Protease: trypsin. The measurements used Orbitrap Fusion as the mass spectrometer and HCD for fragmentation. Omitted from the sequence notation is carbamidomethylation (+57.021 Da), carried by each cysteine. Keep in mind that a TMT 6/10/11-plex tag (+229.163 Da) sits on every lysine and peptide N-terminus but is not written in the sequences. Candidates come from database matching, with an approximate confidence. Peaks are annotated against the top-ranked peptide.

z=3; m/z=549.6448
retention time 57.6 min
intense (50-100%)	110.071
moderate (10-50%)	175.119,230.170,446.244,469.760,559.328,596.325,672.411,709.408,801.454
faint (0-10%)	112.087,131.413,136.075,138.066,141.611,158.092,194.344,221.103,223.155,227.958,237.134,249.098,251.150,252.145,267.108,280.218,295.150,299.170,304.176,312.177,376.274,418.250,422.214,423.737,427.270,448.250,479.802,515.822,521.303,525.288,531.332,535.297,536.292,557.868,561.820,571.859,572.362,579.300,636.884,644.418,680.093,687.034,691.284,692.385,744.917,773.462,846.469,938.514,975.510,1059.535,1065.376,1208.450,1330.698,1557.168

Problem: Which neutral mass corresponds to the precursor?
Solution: 1645.913 Da. Working: subtract the proton mass 1.00728 from the m/z, then multiply by 3.

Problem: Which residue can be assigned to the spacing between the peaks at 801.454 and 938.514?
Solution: For a gap of 137.060, the match is histidine (H), with residue mass 137.059.

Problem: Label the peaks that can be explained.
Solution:
175.119: y1
312.177: y2
525.288: y4
596.325: y5
709.408: y6
846.469: y7
423.737: y7++
975.510: y8
446.244: b2
559.328: b3
672.411: b4
801.454: b5
938.514: b6
469.760: b6++
561.820: b8++
158.092: y1-NH3
295.150: y2-NH3
579.300: y5-NH3
692.385: y6-NH3
536.292: y9-NH3++
418.250: a2
531.332: a3
644.418: a4
773.462: a5
223.155: HL-CO internal
237.134: VH internal
249.098: EH-H2O internal
251.150: HL internal
267.108: EH internal
299.170: LAN internal
422.214: ANVH internal
110.071: immonium H
112.087: immonium R-NH3
230.170: tag ion

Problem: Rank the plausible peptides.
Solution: SEIIEHLANVHR, 99%

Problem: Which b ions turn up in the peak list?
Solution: b2, b3, b4, b5, b6 and b8.

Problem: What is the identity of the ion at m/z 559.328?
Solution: The peak at m/z 559.328 is b3: the first 3 residues (SEI), charge 1+.